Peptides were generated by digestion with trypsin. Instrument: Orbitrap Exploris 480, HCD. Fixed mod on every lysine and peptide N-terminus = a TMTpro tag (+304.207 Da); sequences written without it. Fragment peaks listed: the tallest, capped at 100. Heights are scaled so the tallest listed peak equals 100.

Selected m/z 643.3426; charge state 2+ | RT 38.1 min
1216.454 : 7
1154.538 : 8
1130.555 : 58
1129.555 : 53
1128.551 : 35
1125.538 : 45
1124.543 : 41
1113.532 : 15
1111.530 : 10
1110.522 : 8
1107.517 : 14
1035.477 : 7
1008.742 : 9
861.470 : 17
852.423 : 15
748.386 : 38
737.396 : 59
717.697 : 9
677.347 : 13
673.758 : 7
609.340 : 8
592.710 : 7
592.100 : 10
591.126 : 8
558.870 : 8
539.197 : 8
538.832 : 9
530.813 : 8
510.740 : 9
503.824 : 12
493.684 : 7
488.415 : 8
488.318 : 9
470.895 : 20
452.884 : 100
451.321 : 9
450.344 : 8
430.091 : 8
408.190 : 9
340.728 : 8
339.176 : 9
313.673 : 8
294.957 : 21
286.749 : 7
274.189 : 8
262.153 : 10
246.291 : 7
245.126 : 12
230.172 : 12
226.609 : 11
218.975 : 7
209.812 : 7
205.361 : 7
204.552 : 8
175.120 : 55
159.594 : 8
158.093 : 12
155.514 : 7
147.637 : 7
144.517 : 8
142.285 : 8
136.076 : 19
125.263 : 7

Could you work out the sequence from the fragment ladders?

Neutral mass 1284.671 Da (precursor m/z 643.3426, 2+).

With water plus a proton (19.018) as the starting point, the y ladder from the C-terminus reads:
y1 175.120: +156.102 = R
y2 262.153: +87.033 = S
y 609.340: +347.187 = a gap, not read here
y 737.396: +128.056 = Q
y 852.423: +115.027 = D
Gap between the last y ion and the whole peptide (MH+): 433.25 = E with the terminal +304.21

We read the b series from the N-terminus, starting from a proton (1.007):
b 677.347: +676.340 = a gap, not read here
b 748.386: +71.039 = A
b 861.470: +113.084 = L/I
From the last b ion to the whole peptide (MH+ - H2O): 406.20 = a gap, not read here

From b 861.470, y 262.153 and the neutral mass: 163.06 = Y

This spectrum was matched to EDQALYSR, which has a computed mass of 1284.663 Da. The ladders do not distinguish L from I.

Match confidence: confident, 99%
Fragment assignments:
136.08  Imm-Y
158.09  y1-NH3
175.12  y1
245.13  y2-NH3
262.15  y2
408.19  y3-NH3
609.34  y5
677.35  b3
737.40  y6
748.39  b4
852.42  y7
861.47  b5